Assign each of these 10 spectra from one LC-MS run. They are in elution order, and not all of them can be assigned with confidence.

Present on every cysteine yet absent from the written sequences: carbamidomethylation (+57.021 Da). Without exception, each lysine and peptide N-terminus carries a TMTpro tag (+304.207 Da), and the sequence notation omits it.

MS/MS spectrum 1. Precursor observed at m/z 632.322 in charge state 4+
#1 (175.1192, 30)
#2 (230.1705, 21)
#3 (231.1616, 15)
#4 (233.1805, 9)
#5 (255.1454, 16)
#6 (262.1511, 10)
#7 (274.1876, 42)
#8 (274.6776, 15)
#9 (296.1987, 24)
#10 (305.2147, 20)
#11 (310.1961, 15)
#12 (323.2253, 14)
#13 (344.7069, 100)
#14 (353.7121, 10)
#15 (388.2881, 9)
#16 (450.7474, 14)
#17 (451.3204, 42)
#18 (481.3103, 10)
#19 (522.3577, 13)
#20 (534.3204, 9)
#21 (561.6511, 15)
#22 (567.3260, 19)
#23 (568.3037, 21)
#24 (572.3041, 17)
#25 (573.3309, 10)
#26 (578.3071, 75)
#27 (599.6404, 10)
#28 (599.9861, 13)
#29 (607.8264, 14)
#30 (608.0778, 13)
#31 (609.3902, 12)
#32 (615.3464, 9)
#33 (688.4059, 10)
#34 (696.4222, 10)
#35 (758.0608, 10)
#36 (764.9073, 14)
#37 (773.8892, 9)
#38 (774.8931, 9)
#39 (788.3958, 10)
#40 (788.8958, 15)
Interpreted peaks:
451.3204,y1
522.3577,y2
609.3902,y3
696.4222,y4
764.9073,y11++
231.1616,b1++
274.6776,b2++
310.1961,b3++
688.4059,b4-H3PO4
344.7069,b4-H3PO4++
450.7474,b6-H3PO4++
774.8931,b11-H3PO4++
607.8264,precursor-H3PO4++++
305.2147,whole tag
608.0778,precursor-H3PO4++++ iso1
Best candidate: RSAS[Phospho]PDYNRTNSPSSAK, probability 98%
Molecular formula: C90[13C]14H171N28[15N]4O38P
Share of listed intensity explained: 42%
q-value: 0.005
Precursor neutral mass: 2525.259 Da

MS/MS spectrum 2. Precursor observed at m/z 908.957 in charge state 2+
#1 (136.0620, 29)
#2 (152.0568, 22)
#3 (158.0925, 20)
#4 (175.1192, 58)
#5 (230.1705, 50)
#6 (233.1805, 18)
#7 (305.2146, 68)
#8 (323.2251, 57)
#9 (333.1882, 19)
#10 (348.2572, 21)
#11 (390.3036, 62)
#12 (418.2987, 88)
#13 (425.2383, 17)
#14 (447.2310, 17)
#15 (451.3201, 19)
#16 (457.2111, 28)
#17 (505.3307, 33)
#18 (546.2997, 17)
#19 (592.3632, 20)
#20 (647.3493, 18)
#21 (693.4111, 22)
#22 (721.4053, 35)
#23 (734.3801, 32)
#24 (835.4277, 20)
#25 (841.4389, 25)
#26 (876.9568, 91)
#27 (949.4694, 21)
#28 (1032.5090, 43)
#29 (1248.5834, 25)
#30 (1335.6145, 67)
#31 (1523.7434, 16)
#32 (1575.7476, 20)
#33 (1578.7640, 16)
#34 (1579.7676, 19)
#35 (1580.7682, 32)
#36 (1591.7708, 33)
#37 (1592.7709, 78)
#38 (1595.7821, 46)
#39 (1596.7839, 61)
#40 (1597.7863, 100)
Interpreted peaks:
175.1192,y1
333.1882,y3
447.2310,y4
546.2997,y5
647.3493,y6
734.3801,y7
835.4277,y8
949.4694,y9
418.2987,b1
505.3307,b2
592.3632,b3
721.4053,b4
158.0925,y1-NH3
1032.5090,y10-CH4SO
1248.5834,y12-CH4SO
1335.6145,y13-CH4SO
390.3036,a1
693.4111,a4
876.9568,precursor-CH4SO++
305.2146,whole tag
Best candidate: LSSEM[Oxidation]NTSTVNSAR, probability 99%
Molecular formula: C66[13C]7H126N20[15N]2O29S
Share of listed intensity explained: 52%
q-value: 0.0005
Precursor neutral mass: 1815.899 Da

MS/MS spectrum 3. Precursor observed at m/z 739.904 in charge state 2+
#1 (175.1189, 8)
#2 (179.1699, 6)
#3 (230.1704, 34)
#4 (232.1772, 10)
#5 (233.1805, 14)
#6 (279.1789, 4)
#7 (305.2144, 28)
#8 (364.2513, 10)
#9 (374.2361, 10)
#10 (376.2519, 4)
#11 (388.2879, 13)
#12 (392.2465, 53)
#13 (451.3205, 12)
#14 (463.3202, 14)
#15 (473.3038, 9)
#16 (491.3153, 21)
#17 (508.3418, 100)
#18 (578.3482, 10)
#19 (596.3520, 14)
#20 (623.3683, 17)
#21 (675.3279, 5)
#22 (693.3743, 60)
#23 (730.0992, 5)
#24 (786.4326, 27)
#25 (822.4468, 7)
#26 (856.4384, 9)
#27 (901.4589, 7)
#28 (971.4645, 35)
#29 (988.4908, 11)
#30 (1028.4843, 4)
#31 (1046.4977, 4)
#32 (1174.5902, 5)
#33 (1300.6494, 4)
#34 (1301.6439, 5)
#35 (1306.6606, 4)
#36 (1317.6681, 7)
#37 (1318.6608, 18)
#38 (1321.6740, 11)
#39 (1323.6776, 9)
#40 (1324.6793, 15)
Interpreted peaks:
451.3205,y1
508.3418,y2
623.3683,y3
786.4326,y4
901.4589,y5
988.4908,y6
392.2465,b1
491.3153,b2
578.3482,b3
693.3743,b4
856.4384,b5
971.4645,b6
1028.4843,b7
473.3038,b2-H2O
364.2513,a1
463.3202,a2
305.2144,whole tag
Best candidate: SVSDYDGK, probability 99%
Molecular formula: C52[13C]14H105N11[15N]4O22
Share of listed intensity explained: 66%
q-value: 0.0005
Precursor neutral mass: 1477.793 Da

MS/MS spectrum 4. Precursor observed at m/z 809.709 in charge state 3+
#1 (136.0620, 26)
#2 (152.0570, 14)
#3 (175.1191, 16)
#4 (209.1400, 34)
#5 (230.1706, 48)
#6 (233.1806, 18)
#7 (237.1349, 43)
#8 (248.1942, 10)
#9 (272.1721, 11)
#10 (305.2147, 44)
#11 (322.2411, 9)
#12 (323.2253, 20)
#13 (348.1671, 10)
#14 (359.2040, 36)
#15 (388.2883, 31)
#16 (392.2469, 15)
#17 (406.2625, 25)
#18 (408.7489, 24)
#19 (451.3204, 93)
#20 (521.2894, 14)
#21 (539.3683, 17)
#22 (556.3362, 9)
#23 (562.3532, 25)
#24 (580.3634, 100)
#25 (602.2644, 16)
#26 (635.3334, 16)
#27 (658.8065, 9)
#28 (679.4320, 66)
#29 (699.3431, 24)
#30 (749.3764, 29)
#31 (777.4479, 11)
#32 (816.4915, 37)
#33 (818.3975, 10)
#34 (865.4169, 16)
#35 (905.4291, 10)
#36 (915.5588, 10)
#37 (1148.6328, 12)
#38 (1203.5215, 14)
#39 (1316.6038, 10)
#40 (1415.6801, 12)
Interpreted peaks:
451.3204,y1
580.3634,y2
679.4320,y3
816.4915,y4
408.7489,y4++
915.5588,y5
392.2469,b1
521.2894,b2
635.3334,b3
749.3764,b4
562.3532,y2-H2O
818.3975,b5-H3PO4
905.4291,b6-H3PO4
209.1400,int(VH-CO)
237.1349,int(VH)
305.2147,whole tag
Best candidate: SENNS[Phospho]SNS[Phospho]DIVHVEK, probability 60% or SENNSS[Phospho]NS[Phospho]DIVHVEK, probability 35% or SENNS[Phospho]S[Phospho]NSDIVHVEK, probability 5%
These differ only in where the modification sits.
Precursor neutral mass: 2426.105 Da

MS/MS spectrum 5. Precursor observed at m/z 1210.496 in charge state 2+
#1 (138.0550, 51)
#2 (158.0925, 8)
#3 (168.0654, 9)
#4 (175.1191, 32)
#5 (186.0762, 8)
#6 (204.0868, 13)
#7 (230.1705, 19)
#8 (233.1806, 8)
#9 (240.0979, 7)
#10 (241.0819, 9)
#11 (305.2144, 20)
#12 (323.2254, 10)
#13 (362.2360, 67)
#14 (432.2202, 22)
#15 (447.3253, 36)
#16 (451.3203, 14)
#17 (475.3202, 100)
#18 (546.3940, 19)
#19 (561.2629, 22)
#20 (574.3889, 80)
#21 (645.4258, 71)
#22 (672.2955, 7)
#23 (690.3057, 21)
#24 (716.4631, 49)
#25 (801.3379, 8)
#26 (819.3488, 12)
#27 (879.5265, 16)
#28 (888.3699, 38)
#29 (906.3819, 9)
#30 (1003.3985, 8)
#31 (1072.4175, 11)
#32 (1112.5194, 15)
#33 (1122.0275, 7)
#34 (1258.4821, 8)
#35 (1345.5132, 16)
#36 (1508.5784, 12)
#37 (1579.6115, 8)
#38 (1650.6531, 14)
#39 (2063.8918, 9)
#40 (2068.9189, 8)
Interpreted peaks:
175.1191,y1
432.2202,y3
561.2629,y4
690.3057,y5
819.3488,y6
362.2360,b1
475.3202,b2
574.3889,b3
645.4258,b4
716.4631,b5
879.5265,b6
158.0925,y1-NH3
672.2955,y5-H2O
801.3379,y6-H2O
888.3699,y7-H3PO4
1003.3985,y8-H3PO4
447.3253,a2
546.3940,a3
305.2144,whole tag
Best candidate: GLVAAYS[Phospho]GESDS[Phospho]EEEQER, probability 70% or GLVAAYSGES[Phospho]DS[Phospho]EEEQER, probability 20% or GLVAAYS[Phospho]GES[Phospho]DSEEEQER, probability 5%
These differ only in where the modification sits.
Precursor neutral mass: 2418.977 Da

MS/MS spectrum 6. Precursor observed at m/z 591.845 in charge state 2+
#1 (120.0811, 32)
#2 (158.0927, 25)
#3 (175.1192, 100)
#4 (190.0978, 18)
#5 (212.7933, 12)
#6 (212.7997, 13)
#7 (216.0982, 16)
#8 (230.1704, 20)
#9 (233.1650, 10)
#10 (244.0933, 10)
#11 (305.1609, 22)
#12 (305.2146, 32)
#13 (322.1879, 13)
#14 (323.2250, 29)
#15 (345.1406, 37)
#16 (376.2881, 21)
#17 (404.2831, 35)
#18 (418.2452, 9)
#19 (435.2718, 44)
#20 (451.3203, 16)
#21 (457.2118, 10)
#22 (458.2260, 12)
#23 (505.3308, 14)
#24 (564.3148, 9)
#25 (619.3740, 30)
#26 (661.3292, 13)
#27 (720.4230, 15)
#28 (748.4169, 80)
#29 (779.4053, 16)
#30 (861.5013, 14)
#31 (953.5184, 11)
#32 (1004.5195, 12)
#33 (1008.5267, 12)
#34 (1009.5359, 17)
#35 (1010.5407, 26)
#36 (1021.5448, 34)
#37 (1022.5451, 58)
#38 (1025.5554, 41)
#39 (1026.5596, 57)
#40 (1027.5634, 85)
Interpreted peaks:
175.1192,y1
322.1879,y2
435.2718,y3
564.3148,y4
779.4053,y6
404.2831,b1
505.3308,b2
619.3740,b3
748.4169,b4
861.5013,b5
158.0927,y1-NH3
305.1609,y2-NH3
418.2452,y3-NH3
661.3292,y5-NH3
376.2881,a1
720.4230,a4
216.0982,int(TN)
244.0933,int(NE)
345.1406,int(TNE)
458.2260,int(TNEI)
120.0811,imm F
305.2146,whole tag
Best candidate: VTNEIFR, probability 99%
Molecular formula: C47[13C]7H88N12[15N]2O15
Share of listed intensity explained: 55%
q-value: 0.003
Precursor neutral mass: 1181.675 Da

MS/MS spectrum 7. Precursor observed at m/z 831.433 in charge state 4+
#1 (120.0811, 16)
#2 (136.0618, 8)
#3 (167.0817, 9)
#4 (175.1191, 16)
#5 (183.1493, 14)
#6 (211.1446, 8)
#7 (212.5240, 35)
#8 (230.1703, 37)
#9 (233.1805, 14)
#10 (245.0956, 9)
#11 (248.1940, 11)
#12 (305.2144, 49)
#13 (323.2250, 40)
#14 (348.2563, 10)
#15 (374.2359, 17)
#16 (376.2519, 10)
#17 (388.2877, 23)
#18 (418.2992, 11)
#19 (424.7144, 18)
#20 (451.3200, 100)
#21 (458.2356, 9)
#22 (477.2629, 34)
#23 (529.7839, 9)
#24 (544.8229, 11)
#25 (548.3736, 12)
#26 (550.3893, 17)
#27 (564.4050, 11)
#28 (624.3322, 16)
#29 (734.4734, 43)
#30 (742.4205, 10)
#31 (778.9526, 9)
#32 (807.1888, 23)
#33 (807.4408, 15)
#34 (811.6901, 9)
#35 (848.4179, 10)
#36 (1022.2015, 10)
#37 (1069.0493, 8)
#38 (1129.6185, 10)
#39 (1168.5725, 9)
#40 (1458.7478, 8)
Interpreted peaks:
451.3200,y1
550.3893,y2
734.4734,y4
477.2629,b2
624.3322,b3
848.4179,b5
424.7144,b5++
529.7839,b7++
742.4205,b11++
1069.0493,b17++
544.8229,y7-H3PO4++
120.0811,imm F
305.2144,whole tag
Best candidate: GDFHSPIVLGRPPNTEDRES[Phospho]PSVK, probability 90%
Molecular formula: C130[13C]14H231N36[15N]4O47P
Share of listed intensity explained: 46%
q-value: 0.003
Precursor neutral mass: 3321.703 Da

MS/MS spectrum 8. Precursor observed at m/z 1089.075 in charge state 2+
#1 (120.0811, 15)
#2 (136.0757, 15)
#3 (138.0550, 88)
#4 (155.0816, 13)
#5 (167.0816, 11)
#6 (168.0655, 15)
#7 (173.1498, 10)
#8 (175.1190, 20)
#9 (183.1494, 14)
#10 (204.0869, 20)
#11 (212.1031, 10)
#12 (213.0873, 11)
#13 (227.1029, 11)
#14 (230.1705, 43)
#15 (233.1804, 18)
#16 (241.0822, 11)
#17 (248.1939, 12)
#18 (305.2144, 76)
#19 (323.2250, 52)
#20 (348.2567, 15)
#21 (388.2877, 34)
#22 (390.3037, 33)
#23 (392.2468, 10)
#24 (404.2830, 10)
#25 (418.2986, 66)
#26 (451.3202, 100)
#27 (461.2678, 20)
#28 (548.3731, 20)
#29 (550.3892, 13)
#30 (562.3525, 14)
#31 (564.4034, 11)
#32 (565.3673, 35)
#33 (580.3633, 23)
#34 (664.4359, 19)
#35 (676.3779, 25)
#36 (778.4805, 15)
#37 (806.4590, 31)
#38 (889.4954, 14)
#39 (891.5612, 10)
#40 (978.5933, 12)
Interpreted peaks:
451.3202,y1
580.3633,y2
806.4590,y4
418.2986,b1
565.3673,b2
664.4359,b3
778.4805,b5
891.5612,b6
978.5933,b7
562.3525,y2-H2O
889.4954,y5-H3PO4
390.3037,a1
120.0811,imm F
305.2144,whole tag
Best candidate: IFVGGLSPDT[Phospho]PEEK, probability 98%
Molecular formula: C83[13C]14H156N17[15N]4O32P
Share of listed intensity explained: 47%
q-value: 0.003
Precursor neutral mass: 2176.135 Da

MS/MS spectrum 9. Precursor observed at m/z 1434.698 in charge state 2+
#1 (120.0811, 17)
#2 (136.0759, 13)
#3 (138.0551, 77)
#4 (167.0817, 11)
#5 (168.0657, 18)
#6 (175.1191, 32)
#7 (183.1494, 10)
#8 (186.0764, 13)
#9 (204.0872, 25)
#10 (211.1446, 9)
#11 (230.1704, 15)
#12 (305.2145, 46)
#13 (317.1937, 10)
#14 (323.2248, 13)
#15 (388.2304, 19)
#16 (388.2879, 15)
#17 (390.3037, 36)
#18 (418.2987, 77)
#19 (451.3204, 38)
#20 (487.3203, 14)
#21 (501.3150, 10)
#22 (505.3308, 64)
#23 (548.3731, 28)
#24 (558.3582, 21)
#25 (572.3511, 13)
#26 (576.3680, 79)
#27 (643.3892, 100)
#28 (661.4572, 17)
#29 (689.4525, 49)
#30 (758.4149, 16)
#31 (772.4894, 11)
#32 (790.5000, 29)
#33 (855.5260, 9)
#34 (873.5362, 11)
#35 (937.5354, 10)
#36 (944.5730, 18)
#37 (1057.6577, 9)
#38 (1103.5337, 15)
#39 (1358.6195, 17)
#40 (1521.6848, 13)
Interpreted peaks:
175.1191,y1
317.1937,y3
388.2304,y4
501.3150,y5
572.3511,y6
643.3892,y7
758.4149,y8
1103.5337,y11
418.2987,b1
505.3308,b2
576.3680,b3
689.4525,b4
790.5000,b5
937.5354,b6
1358.6195,y14-H3PO4
1521.6848,y15-H3PO4
487.3203,b2-H2O
558.3582,b3-H2O
772.4894,b5-H2O
873.5362,b6-CH4SO
944.5730,b7-CH4SO
1057.6577,b8-CH4SO
390.3037,a1
548.3731,a3
661.4572,a4
136.0759,imm Y
305.2145,whole tag
Best candidate: LSAITM[Oxidation]ALQYGS[Phospho]ESEEDAALAAAR, probability 85% or anything else, probability 15%
Molecular formula: C112[13C]7H196N29[15N]2O46PS
Share of listed intensity explained: 74%
Precursor neutral mass: 2867.381 Da

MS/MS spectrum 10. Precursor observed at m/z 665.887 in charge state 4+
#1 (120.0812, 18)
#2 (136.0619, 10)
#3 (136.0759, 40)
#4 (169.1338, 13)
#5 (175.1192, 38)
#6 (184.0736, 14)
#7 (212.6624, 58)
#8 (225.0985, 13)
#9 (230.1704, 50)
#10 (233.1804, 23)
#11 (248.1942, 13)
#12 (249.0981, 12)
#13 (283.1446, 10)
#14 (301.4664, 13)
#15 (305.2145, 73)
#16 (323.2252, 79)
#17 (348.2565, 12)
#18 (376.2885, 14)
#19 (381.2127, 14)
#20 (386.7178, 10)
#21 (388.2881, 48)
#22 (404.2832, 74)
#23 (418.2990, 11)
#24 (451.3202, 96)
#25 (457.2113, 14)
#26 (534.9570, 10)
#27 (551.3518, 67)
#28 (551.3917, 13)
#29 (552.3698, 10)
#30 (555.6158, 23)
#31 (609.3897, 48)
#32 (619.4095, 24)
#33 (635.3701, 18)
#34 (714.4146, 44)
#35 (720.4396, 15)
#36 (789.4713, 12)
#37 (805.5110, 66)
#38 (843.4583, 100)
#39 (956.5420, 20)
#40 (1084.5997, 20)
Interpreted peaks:
451.3202,y1
552.3698,y2
609.3897,y3
805.5110,y5
619.4095,y6++
720.4396,y8++
404.2832,b1
551.3518,b2
714.4146,b3
843.4583,b4
956.5420,b5
1084.5997,b6
376.2885,a1
225.0985,int(HS)
635.3701,int(SDK)
120.0812,imm F
136.0759,imm Y
305.2145,whole tag
Best candidate: VFYELQHSDKPVGTK, probability 99%
Molecular formula: C104[13C]21H197N23[15N]6O33
Share of listed intensity explained: 60%
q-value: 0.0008
Precursor neutral mass: 2659.519 Da

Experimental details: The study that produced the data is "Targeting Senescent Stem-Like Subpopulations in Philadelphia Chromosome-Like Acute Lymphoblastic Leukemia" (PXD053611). Organism: Mus musculus. Cleavage enzyme: trypsin. Instrument: Q Exactive HF (fragmentation by HCD).